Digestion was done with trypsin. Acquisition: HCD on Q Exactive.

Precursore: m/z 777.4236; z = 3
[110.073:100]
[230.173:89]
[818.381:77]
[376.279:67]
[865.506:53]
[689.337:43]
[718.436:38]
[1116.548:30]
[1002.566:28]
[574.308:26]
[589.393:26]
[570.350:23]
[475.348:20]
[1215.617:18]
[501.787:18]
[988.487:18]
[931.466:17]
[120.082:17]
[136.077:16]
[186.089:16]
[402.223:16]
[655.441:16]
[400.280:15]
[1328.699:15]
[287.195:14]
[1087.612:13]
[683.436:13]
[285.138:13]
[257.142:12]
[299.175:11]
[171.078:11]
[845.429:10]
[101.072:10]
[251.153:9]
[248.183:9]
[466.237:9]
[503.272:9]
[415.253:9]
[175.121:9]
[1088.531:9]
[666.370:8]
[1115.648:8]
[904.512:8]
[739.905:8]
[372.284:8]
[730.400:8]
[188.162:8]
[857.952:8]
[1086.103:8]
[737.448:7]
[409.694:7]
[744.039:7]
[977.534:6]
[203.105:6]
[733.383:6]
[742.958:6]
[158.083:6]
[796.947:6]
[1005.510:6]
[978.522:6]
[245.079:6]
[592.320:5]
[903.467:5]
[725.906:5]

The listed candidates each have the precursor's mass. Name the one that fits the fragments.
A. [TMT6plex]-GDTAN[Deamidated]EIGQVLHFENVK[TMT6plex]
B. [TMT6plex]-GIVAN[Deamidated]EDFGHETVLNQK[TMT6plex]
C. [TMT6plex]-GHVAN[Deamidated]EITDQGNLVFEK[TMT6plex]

Answer A: [TMT6plex]-GDTAN[Deamidated]EIGQVLHFENVK[TMT6plex]. b and y ion matches: 20 for A, 3 for B and 2 for C.

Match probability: 0.99
Peaks accounted for: immonium H 110.073, whole tag 230.173, b6 818.381, y1 376.279, y5 865.506, b5 689.337, y4 718.436, b9 1116.548, y6 1002.566, b4 574.308, y3 589.393, y2 475.348, b10 1215.617, y6(2+) 501.787, b8 988.487, b7 931.466, immonium F 120.082, internal GQ 186.089, b2 402.223, b11 1328.699, b1 287.195, internal HF 285.138, internal HF-CO 257.142, internal IGQ 299.175, immonium Q 101.072, internal LH 251.153, b3 503.272, y7 1115.648, b12(2+) 733.383, internal N[Deamidated]E 245.079, a7 903.467